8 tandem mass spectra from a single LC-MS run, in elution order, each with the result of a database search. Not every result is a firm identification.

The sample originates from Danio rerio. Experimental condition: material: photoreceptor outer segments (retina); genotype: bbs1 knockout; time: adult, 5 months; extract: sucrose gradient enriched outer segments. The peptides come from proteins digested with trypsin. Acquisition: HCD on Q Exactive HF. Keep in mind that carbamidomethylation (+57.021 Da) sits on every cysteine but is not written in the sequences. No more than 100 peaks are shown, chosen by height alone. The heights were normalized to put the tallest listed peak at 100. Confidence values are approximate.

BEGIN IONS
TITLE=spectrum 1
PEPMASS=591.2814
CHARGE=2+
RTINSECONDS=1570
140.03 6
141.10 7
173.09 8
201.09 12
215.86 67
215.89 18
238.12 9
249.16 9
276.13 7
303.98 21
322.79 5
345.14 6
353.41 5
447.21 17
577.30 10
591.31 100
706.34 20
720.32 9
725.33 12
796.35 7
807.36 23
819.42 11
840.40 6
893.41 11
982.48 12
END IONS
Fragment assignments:
y7 720.32
y8 +S 807.36
b3 +AGF 276.13
Peptide: AGFVSEGSNSAR - 90%
Calculated mass: 1180.5473 Da | Cleavages seen: 3 of 11 | Precursor neutral mass: 1180.548 Da | Residues whose order the peaks leave open: A1-F3, E6-R12

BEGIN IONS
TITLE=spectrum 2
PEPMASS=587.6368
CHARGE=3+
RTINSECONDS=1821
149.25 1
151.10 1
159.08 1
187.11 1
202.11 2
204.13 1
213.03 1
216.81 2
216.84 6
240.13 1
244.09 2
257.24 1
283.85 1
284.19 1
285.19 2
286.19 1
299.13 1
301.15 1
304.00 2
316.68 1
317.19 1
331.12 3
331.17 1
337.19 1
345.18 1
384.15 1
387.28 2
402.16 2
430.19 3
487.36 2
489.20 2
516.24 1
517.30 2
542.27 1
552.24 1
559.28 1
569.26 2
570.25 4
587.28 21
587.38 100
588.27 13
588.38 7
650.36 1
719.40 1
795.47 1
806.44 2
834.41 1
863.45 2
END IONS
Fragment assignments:
y3 +AAR 317.19
y5 +TV 517.30
y7 +TT 719.40
y8 +S 806.44
y9 +G 863.45
b6 650.36
b6-H2O++ 316.68
Peptide: HLIQTGM(ox)TGSTTTVAAR - 85%; or other - 15%
Calculated mass: 1759.8887 Da | Cleavages seen: 6 of 16 | Precursor neutral mass: 1759.889 Da | Residues whose order the peaks leave open: H1-G6, M7-T8, T13-V14, A15-R17

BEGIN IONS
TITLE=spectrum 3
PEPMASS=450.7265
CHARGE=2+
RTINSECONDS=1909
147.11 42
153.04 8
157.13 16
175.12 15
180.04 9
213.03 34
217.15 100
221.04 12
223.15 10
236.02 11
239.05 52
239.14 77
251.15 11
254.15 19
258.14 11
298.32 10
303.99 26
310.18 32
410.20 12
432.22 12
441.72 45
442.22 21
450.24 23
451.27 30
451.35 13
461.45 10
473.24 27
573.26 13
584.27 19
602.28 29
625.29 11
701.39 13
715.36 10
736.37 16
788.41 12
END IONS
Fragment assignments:
y1 +K 147.11
y2 +Y 310.18
y3 +Y 473.24
y4 +E 602.28
y5 +I 715.36
y4-H2O 584.27
b4-H2O 410.20
b5-H2O 573.26
precursor-H2O++ 441.72
precursor-H2O++ 13C 442.22
Peptide: QGIEYYK - 95%
Calculated mass: 899.4389 Da | Cleavages seen: 5 of 6 | Precursor neutral mass: 899.438 Da | Residues whose order the peaks leave open: Q1-G2

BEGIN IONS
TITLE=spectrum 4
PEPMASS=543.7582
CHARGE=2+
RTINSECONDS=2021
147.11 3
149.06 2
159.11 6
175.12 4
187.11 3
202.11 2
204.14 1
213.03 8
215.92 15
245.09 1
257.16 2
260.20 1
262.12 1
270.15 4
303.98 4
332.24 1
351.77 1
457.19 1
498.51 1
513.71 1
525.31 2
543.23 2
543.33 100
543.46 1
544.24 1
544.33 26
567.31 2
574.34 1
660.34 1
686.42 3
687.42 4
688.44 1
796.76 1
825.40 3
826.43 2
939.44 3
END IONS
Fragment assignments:
y1 +K 147.11
y5 567.31
y7 +EE 825.40
y8 +N 939.44
b2 +FN 262.12
b2-NH3 245.09
Peptide: FNEETYGVK - 80%; or other - 20%
Precursor neutral mass: 1085.502 Da

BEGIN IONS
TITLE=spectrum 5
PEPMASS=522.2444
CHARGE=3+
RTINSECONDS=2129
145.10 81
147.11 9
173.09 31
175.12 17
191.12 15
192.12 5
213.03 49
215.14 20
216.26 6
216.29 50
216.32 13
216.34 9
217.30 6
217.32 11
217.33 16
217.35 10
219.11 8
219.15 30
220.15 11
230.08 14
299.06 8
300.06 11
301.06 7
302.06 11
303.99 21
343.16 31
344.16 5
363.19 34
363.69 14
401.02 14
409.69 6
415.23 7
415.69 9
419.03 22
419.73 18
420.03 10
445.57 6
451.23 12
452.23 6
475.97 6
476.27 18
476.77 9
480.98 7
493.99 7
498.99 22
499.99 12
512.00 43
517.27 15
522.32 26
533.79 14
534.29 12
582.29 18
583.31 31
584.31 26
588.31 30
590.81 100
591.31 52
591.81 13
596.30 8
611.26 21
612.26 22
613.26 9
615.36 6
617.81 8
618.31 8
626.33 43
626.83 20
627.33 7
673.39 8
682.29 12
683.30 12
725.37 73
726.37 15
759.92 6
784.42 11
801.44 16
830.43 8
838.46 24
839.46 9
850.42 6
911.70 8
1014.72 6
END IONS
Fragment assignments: -
Peptide: no peptide assigned
Precursor neutral mass: 1563.711 Da

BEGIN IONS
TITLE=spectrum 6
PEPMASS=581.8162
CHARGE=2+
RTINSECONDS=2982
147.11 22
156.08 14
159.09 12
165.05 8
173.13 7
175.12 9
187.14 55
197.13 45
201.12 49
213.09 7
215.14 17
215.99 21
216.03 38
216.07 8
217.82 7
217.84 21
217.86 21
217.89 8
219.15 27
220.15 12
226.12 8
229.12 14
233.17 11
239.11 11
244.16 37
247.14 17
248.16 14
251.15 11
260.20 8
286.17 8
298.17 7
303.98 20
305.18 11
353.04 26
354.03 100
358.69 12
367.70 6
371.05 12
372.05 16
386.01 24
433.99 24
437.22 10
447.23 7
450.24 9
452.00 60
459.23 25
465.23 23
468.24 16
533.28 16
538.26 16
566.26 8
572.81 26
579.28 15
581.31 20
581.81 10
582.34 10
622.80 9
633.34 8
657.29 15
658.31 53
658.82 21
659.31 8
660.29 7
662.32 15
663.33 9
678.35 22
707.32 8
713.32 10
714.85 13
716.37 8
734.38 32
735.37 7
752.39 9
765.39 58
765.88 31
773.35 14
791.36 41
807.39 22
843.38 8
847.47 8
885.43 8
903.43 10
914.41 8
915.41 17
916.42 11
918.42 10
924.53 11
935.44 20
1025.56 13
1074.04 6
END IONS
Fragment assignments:
y1 +K 147.11
y2 +L 260.20
y8 924.53
y9 +T 1025.56
b2 +HT 239.11
b6 707.32
b8 +PV 903.43
b8-H2O 885.43
precursor-H2O++ 572.81
precursor++ 581.81
Peptide: HTFYTGPVLK - 45%; or other - 55%
Precursor neutral mass: 1161.618 Da

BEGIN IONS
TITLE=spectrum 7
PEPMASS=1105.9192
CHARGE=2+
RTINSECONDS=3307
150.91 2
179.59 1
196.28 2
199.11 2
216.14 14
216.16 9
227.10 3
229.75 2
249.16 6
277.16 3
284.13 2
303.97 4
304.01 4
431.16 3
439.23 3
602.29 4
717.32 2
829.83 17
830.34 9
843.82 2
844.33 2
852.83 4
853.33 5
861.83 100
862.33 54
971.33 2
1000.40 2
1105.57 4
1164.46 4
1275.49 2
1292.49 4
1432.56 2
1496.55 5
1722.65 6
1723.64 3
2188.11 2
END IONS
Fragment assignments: -
Peptide: unidentified
Precursor neutral mass: 2209.824 Da

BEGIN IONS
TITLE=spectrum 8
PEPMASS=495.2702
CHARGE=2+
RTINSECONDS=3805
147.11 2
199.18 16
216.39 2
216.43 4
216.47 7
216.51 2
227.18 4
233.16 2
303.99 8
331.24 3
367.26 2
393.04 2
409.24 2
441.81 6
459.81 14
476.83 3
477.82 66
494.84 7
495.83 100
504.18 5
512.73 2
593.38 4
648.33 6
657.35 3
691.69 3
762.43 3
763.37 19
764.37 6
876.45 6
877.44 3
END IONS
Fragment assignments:
y1 +K 147.11
y3 +AI 331.24
y6 +AMD 648.33
y7 +D 763.37
y8 +L 876.45
b2 +IL 227.18
a2 199.18
y7 13C 764.37
Peptide: ILDAMDAIK - 90%
Calculated mass: 988.5263 Da | Cleavages seen: 5 of 8 | Precursor neutral mass: 988.526 Da | Residues whose order the peaks leave open: A4-D6, A7-I8